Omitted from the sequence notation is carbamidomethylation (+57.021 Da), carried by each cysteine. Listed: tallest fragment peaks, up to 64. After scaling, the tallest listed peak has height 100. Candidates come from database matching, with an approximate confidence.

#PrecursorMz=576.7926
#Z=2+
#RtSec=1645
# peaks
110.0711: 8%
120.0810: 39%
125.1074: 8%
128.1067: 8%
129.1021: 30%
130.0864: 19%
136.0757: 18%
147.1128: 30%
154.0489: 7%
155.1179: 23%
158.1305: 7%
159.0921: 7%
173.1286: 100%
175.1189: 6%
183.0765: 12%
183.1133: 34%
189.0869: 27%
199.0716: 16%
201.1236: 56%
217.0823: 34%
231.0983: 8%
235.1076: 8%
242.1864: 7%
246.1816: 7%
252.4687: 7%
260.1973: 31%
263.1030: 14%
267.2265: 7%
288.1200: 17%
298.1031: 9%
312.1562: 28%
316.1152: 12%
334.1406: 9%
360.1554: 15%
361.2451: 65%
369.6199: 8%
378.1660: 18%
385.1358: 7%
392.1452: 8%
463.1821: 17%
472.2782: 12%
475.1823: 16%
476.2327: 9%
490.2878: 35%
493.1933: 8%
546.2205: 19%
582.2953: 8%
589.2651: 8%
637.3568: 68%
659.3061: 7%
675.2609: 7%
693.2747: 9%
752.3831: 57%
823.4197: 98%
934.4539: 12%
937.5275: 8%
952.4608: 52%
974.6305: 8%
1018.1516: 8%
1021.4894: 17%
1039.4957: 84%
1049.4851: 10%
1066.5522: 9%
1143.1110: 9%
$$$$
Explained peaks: y1 at 147.11 | y2 at 260.20 | y3 at 361.25 | y4 at 490.29 | y5 at 637.36 | y6 at 752.38 | y7 at 823.42 | y8 at 952.46 | y9 at 1039.50 | b2 at 201.12 | y1-H2O at 129.10 | y1-NH3 at 130.09 | y2-H2O at 242.19 | y4-H2O at 472.28 | y8-H2O at 934.45 | y9-H2O at 1021.49 | b2-H2O at 183.11 | b3-H2O at 312.16 | a2 at 173.13 | int SE-CO at 189.09 | int SE-H2O at 199.07 | int SE at 217.08 | int ET at 231.10 | int DF-CO at 235.11 | int DF at 263.10 | int SEA at 288.12 | int EAD-H2O at 298.10 | int EAD at 316.12 | int ADF at 334.14 | int FET-H2O at 360.16 | int FET at 378.17 | int DFE at 392.15 | int EADF at 463.18 | int DFET at 493.19 | imm. F at 120.08
Sequence: LSEADFETLK (0.99)
Theoretical neutral mass: 1151.5710 Da; Intensity explained: 80%; Bonds covered: 9 of 9; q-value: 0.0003; Measured neutral mass: 1151.571 Da

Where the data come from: Protease: trypsin. Mass spectrometer used: Q Exactive.